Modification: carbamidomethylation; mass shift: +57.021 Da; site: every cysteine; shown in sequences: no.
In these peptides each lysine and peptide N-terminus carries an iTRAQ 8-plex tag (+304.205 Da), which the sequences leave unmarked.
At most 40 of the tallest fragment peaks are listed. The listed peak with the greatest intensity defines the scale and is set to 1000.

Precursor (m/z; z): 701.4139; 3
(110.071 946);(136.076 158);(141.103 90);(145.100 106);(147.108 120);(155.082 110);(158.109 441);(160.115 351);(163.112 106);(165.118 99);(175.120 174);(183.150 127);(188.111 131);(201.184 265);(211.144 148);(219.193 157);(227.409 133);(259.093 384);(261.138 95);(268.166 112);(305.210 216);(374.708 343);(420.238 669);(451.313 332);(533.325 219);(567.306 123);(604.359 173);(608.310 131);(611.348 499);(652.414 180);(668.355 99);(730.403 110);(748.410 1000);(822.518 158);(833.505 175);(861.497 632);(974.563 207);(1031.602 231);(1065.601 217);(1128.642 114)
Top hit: DIASGLIGPLIHCK (secure)
Error: +0.9 ppm; Explained intensity: 63%; Bonds covered: 10 of 13; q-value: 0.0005; Order not fixed by the main ion series: S4-G5, I7-G8
Fragment ions: 748.41 [b5] | 110.07 [imm H] | 420.24 [b1] | 861.50 [b6] | 611.35 [y2] | 374.71 [y3++] | 451.31 [y1] | 1031.60 [b8] | 533.33 [b2] | 305.21 [tag ion] | 974.56 [y5] | 833.51 [a6] | 604.36 [b3] | 211.14 [int(PL)] | 183.15 [int(PL-CO)] | 1128.64 [b9] | 268.17 [int(IGP)] | 730.40 [b5-H2O] | 155.08 [int(GP)]

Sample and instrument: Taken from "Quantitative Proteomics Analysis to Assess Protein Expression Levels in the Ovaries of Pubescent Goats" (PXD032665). The material is from Capra hircus. Recorded for this sample: strain: Anhui white goat; material: ovary; itraq mix: prepubertal and pubertal ovaries. The digestion used trypsin. Spectra were acquired on Q Exactive HF.